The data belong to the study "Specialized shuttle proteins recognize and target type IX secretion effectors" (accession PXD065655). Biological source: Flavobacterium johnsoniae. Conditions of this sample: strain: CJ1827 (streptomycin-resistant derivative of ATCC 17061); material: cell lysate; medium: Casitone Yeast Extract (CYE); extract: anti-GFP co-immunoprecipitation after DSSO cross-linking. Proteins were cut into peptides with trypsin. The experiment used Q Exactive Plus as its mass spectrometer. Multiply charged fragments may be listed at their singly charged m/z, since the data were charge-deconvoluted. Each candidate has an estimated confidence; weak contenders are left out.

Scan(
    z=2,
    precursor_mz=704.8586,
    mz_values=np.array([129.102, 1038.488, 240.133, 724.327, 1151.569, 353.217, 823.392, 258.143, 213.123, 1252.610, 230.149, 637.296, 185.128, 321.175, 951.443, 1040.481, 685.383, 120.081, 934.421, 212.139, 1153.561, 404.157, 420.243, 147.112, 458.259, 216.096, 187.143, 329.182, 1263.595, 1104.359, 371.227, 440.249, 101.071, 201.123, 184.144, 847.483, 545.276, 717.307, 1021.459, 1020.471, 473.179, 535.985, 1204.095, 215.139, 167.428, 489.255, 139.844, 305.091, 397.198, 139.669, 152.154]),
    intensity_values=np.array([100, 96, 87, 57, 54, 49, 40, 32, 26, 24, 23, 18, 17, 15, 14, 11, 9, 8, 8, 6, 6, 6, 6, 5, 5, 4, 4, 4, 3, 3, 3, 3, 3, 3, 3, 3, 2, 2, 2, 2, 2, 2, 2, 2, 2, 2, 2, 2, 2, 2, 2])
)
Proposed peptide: (+57.02)-VTISQVSGC(+57.02)VSSK (0.80)
What each peak is: 147.112 y1, 321.175 y3, 420.243 y4, 637.296 y6, 724.327 y7, 823.392 y8, 951.443 y9, 1038.488 y10, 1151.569 y11, 1252.610 y12, 258.143 b2, 371.227 b3, 458.259 b4, 685.383 b6, 934.421 y9-NH3, 1020.471 y10-H2O, 1021.459 y10-NH3, 240.133 b2-H2O, 353.217 b3-H2O, 440.249 b4-H2O, 129.102 a1, 230.149 a2, 187.143 int. TI-CO, 201.123 int. IS, 215.139 int. TI, 216.096 int. SQ, 305.091 int. SGC(+57.02), 329.182 int. ISQ, 404.157 int. VSGC(+57.02), 101.071 imm Q